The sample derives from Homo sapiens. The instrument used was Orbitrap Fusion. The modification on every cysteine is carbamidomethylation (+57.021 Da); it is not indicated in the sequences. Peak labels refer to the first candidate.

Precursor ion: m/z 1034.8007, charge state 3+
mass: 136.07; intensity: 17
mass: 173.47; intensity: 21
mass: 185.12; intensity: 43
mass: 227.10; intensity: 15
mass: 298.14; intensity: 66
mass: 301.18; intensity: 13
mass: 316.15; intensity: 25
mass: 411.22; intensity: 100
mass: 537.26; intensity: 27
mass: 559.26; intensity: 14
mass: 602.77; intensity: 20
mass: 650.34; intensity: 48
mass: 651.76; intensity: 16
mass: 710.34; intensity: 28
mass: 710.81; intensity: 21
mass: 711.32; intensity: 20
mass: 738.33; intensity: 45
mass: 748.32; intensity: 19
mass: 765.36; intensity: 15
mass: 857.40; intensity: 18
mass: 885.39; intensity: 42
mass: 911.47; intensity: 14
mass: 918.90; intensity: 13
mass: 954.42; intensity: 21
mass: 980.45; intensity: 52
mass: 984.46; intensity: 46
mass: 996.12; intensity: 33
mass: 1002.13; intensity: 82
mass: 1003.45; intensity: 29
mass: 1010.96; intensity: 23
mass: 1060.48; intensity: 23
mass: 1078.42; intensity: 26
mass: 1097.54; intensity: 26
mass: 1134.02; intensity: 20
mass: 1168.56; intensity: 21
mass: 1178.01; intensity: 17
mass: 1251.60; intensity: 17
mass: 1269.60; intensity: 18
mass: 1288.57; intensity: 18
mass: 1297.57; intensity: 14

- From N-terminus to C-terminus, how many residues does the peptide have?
  28 amino acid residues.

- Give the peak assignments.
  185.12 [y(1)] | 227.10 [internal-PE] | 298.14 [b(3)-H2O] | 316.15 [b(3)] | 411.22 [y(3)] | 537.26 [y(5)-H3PO4] | 559.26 [y(10)-H3PO4^2+] | 602.77 [y(11)-H3PO4^2+] | 650.34 [y(6)-H3PO4] | 651.76 [y(11)^2+] | 710.34 [a(7)] | 710.81 [y(13)-H3PO4^2+] | 711.32 [y(13)-H3PO4^2+ M+1] | 738.33 [b(7)] | 748.32 [y(6)] | 765.36 [y(7)-H3PO4] | 857.40 [a(8)] | 885.39 [b(8)] | 918.90 [y(17)-H3PO4^2+] | 954.42 [y(18)-H3PO4^2+] | 980.45 [y(9)-H3PO4] | 984.46 [b(9)] | 1002.13 [p-H3PO4^3+] | 1010.96 [y(19)-H3PO4^2+] | 1060.48 [y(20)-H3PO4^2+] | 1078.42 [y(9)] | 1097.54 [b(10)] | 1134.02 [y(21)-H3PO4^2+] | 1168.56 [b(11)] | 1178.01 [b(22)^2+] | 1251.60 [b(12)-H2O] | 1269.60 [b(12)] | 1288.57 [y(24)-H3PO4^2+] | 1297.57 [b(25)-H3PO4^2+]

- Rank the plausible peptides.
  DSLLDGHFVLATLSDTDSHSQDLGS(ph)PER(+10) - secure